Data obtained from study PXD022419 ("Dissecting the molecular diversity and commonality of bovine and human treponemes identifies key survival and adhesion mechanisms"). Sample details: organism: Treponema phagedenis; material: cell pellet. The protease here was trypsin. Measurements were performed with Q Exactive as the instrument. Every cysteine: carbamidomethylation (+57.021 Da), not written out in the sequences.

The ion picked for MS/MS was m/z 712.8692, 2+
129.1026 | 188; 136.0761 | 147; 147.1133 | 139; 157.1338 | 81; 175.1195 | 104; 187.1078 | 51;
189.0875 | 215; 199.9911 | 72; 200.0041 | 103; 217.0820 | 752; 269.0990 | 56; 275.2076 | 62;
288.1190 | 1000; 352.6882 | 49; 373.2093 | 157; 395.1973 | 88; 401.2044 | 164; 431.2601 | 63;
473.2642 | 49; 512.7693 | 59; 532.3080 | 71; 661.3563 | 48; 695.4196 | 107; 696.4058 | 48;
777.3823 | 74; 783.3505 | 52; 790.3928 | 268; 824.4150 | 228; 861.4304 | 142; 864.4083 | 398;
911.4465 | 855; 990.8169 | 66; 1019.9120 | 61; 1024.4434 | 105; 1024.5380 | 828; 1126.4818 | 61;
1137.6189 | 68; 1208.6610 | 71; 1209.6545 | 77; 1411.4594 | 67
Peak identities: 147.1133 = y1 +K; 275.2076 = y2 +K; 532.3080 = y4 +EQ; 661.3563 = y5 +E; 824.4150 = y6 +Y; 911.4465 = y7 +S; 1024.5380 = y8 +L; 512.7693 = y8++; 1137.6189 = y9 +I; 1208.6610 = y10 +A; 217.0820 = b2 +SE; 288.1190 = b3 +A; 401.2044 = b4 +I; 129.1026 = y1-H2O; 189.0875 = a2; 373.2093 = a4; 136.0761 = imm Y; 1209.6545 = y10 M+1
Peptide call: SEAILSYEEQKK 99%
Bonds covered: 9 of 11
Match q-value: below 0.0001
Observed mass: 1423.724 Da
Order not fixed by the main ion series: S1-E2, E9-Q10